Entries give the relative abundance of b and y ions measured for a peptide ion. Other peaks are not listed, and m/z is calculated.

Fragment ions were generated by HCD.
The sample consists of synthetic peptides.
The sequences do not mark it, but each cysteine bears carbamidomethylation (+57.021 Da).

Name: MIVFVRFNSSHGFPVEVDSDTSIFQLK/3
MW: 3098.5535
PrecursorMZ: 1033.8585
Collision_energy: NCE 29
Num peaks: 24
147.113 16 y1
245.132 25 b2
260.197 17 y2
344.200 8 b3
388.255 9 y3
535.324 26 y4
659.840 30 b11(2+)
688.351 100 b12(2+)
761.885 96 b13(2+)
789.406 29 y14(2+)
836.488 10 y7
859.945 19 b15(2+)
924.467 32 b16(2+)
959.981 18 y17(2+)
974.001 12 b17(2+)
1031.514 23 b18(2+)
1038.547 22 y9
1153.573 30 y10
1181.614 19 b10
1252.642 24 y11
1318.672 18 b11
1381.685 27 y12
1522.762 18 b13
1577.806 50 y14

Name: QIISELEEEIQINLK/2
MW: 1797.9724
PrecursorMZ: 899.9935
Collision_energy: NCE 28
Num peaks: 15
147.113 17 y1
242.150 100 b2
355.234 18 b3
374.240 20 y3
487.324 14 y4
615.382 20 y5
728.466 11 y6
857.509 14 y7
986.552 14 y8
1071.520 14 b9
1115.594 34 y9
1228.678 35 y10
1357.721 13 y11
1444.753 44 y12
1557.837 28 y13

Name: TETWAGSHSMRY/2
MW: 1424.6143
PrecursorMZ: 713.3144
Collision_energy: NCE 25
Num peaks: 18
182.081 8 y1
231.098 27 b2
332.145 30 b3
454.706 9 y8(2+)
469.223 8 y3
547.745 25 y9(2+)
556.255 14 y4
589.262 21 b5
598.269 94 y10(2+)
622.777 11 b11(2+)
662.791 10 y11(2+)
693.314 19 y5
780.346 17 y6
837.367 100 y7
870.374 11 b8
908.404 73 y8
1094.484 40 y9
1195.531 26 y10

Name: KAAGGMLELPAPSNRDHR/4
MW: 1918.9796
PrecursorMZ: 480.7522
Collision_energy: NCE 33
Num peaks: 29
110.071 19 Imm-H
175.119 28 y1
200.139 1 b2
271.176 2 b3
294.483 2 y7(3+)
312.178 73 y2
315.176 2 b7(2+)
350.513 15 y9(3+)
379.697 2 b8(2+)
385.219 5 b5
388.207 1 y10(3+)
427.205 1 y3
441.220 24 y7(2+)
468.916 1 y12(3+)
476.739 9 y8(2+)
516.260 36 b6
525.265 100 y9(2+)
568.810 1 b12(2+)
574.290 2 y16(3+)
581.807 11 y10(2+)
583.306 4 y4
612.326 2 b13(2+)
629.344 16 b7
646.329 9 y11(2+)
702.871 1 y12(2+)
758.387 31 b8
784.381 1 y6
871.471 3 b9
881.434 1 y7

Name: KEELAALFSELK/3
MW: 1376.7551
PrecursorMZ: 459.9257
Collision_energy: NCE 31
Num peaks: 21
147.113 12 y1
238.639 1 y4(2+)
258.145 7 b2
260.197 31 y2
286.158 1 b5(2+)
312.174 10 y5(2+)
321.676 1 b6(2+)
368.716 3 y6(2+)
387.187 6 b3
389.239 6 y3
476.271 59 y4
500.271 20 b4
571.309 36 b5
623.340 100 y5
625.337 7 y11(2+)
642.346 73 b6
736.424 20 y6
755.430 16 b7
807.461 9 y7
878.498 1 y8
902.498 1 b8

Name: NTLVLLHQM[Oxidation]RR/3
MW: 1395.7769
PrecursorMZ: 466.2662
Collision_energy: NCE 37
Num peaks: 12
166.114 2 y2(2+)
175.119 100 y1
216.098 48 b2
329.182 12 b3
331.220 9 y2
372.190 18 y5(2+)
428.732 32 y6(2+)
485.274 91 y7(2+)
534.808 97 y8(2+)
591.350 44 y9(2+)
641.874 9 y10(2+)
743.373 3 y5

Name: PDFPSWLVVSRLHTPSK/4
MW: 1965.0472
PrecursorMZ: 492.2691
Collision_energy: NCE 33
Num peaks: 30
147.113 15 y1
213.087 35 b2
216.626 1 y4(2+)
234.145 18 y2
331.198 80 y3
342.201 1 y9(3+)
360.155 40 b3
375.224 6 y10(3+)
412.919 1 y11(3+)
419.748 1 y7(2+)
432.245 20 y4
457.208 9 b4
463.264 22 y8(2+)
512.799 81 y9(2+)
536.307 3 y14(3+)
544.240 32 b5
562.333 100 y10(2+)
569.304 2 y5
618.875 35 y11(2+)
642.840 1 b11(2+)
682.388 3 y6
711.914 5 y12(2+)
730.320 25 b6
755.430 4 y13(2+)
803.957 2 y14(2+)
838.489 1 y7
843.404 7 b7
925.521 8 y8
1024.590 6 y9
1123.658 2 y10

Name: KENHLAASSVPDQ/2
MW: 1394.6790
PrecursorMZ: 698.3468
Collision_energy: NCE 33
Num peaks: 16
147.076 37 y1
262.103 23 y2
359.156 100 y3
382.706 1 b7(2+)
458.225 4 y4
469.738 2 b9(2+)
509.247 4 b4
519.272 3 b10(2+)
622.331 8 b5
693.368 6 b6
764.405 7 b7
851.437 4 b8
938.469 7 b9
1037.537 29 b10
1249.617 3 b12
1267.591 5 y12

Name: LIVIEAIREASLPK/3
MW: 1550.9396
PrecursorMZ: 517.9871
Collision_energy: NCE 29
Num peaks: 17
147.113 1 y1
227.175 15 b2
244.166 8 y2
326.244 2 b3
357.250 1 y3
400.735 1 y7(2+)
444.282 1 y4
457.277 1 y8(2+)
492.795 2 y9(2+)
515.319 1 y5
557.317 7 y10(2+)
613.859 19 y11(2+)
644.361 1 y6
663.393 100 y12(2+)
719.935 9 y13(2+)
1113.626 1 y10
1195.704 1 b11